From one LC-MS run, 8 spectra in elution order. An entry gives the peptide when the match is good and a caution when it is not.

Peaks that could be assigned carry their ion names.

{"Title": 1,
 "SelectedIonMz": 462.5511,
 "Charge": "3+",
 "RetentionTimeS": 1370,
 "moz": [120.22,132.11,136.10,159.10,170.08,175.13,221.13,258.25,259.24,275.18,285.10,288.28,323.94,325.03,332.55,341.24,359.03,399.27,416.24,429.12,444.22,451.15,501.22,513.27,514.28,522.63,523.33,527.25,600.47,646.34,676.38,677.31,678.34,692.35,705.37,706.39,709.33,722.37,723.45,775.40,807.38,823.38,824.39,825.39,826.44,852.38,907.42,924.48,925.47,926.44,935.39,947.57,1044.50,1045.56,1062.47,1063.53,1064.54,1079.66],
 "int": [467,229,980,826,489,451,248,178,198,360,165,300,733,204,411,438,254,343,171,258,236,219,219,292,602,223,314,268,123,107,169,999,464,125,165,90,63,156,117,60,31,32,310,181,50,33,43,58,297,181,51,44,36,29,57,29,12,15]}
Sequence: none found

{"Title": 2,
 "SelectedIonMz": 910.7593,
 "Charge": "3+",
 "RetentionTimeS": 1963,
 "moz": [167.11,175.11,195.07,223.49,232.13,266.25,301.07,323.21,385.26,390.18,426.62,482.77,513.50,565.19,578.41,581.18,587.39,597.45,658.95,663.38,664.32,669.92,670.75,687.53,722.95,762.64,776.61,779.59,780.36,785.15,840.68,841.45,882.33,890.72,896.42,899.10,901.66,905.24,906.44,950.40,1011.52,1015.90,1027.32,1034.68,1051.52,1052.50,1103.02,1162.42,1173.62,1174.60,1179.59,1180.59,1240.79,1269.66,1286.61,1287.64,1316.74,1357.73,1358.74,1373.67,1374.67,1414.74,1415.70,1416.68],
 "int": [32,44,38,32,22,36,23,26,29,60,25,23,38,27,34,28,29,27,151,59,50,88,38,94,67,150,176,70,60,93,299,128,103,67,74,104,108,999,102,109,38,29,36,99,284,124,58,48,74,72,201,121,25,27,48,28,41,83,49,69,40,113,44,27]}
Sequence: no reliable match

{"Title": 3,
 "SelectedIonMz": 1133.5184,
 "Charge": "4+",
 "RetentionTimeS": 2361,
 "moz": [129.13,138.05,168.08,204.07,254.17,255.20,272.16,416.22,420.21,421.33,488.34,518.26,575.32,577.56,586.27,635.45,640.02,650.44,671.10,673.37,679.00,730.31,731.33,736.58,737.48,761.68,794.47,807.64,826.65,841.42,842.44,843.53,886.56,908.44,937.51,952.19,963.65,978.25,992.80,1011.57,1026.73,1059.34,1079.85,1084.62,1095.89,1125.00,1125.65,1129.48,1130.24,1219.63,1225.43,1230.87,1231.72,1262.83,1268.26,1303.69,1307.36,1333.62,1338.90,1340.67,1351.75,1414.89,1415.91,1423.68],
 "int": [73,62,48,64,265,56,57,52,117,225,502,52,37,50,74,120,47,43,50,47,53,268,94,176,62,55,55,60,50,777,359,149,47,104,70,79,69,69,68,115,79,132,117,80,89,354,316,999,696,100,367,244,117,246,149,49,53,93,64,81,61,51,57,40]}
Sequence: no reliable match

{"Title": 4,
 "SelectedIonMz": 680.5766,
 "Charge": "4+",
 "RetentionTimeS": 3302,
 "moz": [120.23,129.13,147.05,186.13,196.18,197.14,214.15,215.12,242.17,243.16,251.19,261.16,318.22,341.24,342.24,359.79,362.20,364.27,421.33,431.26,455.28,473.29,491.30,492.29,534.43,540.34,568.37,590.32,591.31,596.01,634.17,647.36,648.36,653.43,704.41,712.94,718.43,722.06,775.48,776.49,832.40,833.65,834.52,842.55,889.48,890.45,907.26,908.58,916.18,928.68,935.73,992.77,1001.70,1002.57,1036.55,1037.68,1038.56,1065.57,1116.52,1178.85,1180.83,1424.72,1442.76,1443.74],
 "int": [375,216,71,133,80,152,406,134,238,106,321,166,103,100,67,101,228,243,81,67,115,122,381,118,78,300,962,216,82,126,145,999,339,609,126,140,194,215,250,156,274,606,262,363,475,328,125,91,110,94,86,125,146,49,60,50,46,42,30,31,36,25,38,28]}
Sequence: none found

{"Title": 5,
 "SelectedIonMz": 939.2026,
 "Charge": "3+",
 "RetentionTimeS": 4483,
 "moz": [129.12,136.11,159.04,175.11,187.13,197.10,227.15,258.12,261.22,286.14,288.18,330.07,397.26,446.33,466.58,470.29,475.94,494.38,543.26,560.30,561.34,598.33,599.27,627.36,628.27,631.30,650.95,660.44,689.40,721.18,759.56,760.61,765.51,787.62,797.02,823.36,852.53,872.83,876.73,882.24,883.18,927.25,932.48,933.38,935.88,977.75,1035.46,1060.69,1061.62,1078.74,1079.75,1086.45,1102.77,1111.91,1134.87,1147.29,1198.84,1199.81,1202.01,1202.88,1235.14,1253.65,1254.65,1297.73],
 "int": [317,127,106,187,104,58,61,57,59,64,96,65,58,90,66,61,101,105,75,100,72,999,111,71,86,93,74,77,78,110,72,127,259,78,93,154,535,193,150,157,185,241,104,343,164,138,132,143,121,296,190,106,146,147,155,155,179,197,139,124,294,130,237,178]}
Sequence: no peptide assigned

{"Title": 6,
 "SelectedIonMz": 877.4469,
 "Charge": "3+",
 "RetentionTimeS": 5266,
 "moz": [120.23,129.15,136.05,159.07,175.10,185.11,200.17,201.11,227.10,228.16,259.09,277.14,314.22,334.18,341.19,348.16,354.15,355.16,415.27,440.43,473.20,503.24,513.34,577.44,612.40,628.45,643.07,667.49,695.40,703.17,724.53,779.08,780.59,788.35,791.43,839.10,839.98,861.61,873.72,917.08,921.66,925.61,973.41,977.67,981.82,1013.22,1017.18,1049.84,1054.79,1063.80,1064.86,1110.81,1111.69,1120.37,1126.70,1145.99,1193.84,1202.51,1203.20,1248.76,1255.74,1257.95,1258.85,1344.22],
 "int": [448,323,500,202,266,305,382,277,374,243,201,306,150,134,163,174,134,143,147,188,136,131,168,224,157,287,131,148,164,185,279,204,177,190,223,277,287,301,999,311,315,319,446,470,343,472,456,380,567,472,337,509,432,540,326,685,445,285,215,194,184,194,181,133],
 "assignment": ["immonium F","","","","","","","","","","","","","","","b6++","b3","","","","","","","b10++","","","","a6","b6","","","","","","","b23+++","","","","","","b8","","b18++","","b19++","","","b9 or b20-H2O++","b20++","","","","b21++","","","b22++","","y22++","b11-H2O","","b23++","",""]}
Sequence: KPKPMLETEVLDSEEGGLATIFEP
Confidence: very high
Mods: none; Molecular formula: C117H188N26O40S; Bonds covered: 11 of 23; Organism: Mus musculus

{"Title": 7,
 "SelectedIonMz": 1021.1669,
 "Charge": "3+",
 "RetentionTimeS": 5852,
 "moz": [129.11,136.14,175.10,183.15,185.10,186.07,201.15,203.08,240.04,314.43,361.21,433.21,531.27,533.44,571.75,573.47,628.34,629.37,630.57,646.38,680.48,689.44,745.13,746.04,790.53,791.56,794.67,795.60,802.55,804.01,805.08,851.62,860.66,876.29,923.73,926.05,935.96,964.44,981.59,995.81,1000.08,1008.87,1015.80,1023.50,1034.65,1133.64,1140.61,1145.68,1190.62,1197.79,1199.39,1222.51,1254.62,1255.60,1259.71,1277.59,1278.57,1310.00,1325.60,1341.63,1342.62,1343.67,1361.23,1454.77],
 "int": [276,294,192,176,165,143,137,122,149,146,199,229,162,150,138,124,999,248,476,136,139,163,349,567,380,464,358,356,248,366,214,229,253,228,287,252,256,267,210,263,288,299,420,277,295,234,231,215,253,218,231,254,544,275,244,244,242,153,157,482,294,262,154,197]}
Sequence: unknown

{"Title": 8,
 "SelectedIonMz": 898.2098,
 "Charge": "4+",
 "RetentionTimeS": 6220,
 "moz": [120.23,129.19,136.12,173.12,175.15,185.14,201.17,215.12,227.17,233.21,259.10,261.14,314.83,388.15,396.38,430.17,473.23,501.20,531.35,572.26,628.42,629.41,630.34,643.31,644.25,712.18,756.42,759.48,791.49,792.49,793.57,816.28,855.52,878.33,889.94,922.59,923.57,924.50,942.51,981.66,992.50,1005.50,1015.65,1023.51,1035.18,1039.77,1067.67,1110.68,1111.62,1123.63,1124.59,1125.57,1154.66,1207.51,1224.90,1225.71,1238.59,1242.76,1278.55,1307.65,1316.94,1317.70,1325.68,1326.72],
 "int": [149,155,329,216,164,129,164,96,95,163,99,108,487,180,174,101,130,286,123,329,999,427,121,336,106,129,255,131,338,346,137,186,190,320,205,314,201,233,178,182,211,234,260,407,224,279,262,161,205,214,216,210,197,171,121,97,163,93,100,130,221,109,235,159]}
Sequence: no confident match

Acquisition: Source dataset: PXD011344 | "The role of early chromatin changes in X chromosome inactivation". Sampled organism(s): Mus musculus. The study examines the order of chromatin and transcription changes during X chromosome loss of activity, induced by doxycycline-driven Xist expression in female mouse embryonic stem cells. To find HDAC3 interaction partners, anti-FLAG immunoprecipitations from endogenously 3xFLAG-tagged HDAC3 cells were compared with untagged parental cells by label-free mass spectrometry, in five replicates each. Nuclear extracts, anti-FLAG M2 magnetic bead IP, on-bead trypsin/LysC digestion, C18 StageTip desalting; nano-LC on 50 cm C18 column, 100 min gradient, Orbitrap Fusion with HCD fragmentation and ion trap MS2; label-free quantification. Recorded for this sample: strain: TX1072 female embryonic stem cell line or derived clone; material: embryonic stem cell nuclear extract; extract: anti-FLAG immunoprecipitation, on-bead digest. Enzymatic digestion was performed using trypsin. Note that the data were acquired on Orbitrap Fusion with HCD fragmentation. Low-resolution MS/MS; allow 0.5 m/z on fragment masses.